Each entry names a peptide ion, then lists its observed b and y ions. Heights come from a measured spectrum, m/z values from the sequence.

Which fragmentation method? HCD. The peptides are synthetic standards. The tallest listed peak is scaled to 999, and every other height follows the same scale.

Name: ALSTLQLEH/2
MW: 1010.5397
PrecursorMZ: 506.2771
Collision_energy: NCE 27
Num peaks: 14
156.077 130 y1
185.128 350 b2
272.160 60 b3
285.119 80 y2
320.177 30 y5²⁺
370.701 20 y6²⁺
373.208 20 b4
398.203 110 y3
414.217 40 y7²⁺
470.759 10 y8²⁺
526.262 160 y4
639.346 230 y5
740.394 190 y6
827.426 999 y7

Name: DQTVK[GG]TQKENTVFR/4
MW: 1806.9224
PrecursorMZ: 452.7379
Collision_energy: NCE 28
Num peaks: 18
175.119 100 y1
244.093 440 b2
322.187 999 y2
345.140 130 b3
421.256 370 y3
447.246 250 y7²⁺
455.581 170 y10³⁺
488.604 110 y11³⁺
511.275 50 y8²⁺
522.286 310 y12³⁺
561.799 509 y9²⁺
636.346 150 y5
643.820 50 b10²⁺
682.868 430 y10²⁺
694.344 40 b11²⁺
765.389 110 y6
893.484 100 y7
1043.548 40 b8

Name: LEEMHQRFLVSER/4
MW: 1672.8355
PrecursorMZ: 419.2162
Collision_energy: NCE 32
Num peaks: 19
175.119 559 y1
243.134 70 b2
304.162 70 y2
372.177 40 b3
391.194 430 y3
434.896 90 y10³⁺
453.761 210 y7²⁺
462.721 30 b7²⁺
477.910 60 y11³⁺
490.262 460 y4
517.791 999 y8²⁺
520.924 100 y12³⁺
536.256 20 b8²⁺
586.320 979 y9²⁺
603.346 190 y5
651.840 569 y10²⁺
716.362 170 y11²⁺
750.414 160 y6
924.436 20 b7